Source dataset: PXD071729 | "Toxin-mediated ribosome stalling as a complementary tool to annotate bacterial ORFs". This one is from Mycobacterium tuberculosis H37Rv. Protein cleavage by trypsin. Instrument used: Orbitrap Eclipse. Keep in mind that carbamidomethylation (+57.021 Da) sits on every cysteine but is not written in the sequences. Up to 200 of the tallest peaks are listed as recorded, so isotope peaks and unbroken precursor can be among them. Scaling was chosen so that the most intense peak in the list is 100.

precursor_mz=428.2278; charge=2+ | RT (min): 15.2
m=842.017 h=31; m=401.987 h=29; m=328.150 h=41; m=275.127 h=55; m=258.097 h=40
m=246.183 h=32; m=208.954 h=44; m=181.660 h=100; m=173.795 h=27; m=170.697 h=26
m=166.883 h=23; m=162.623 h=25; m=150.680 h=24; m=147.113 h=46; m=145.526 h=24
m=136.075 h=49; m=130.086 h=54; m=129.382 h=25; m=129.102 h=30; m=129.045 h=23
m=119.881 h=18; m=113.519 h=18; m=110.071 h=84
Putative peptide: HHATYVK
Confidence: 0.95
Monoisotopic mass: 854.4399 Da; Mass error: +1.4 ppm; Matched intensity: 45%; Bond coverage: 3 of 6; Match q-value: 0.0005; From protein: Superoxide dismutase [Fe] (sodB, P9WGE7); Position in protein: 32-38; Protein's organism: Mycobacterium tuberculosis; Precursor neutral mass: 854.441 Da; Residues the ladder does not order: A3-Y5
Peak assignments: {"110.071": "immonium H", "275.127": "b2", "130.086": "y1-NH3", "136.075": "immonium Y", "147.113": "y1", "328.150": "b3-H2O", "246.183": "y2", "129.102": "y1-H2O"}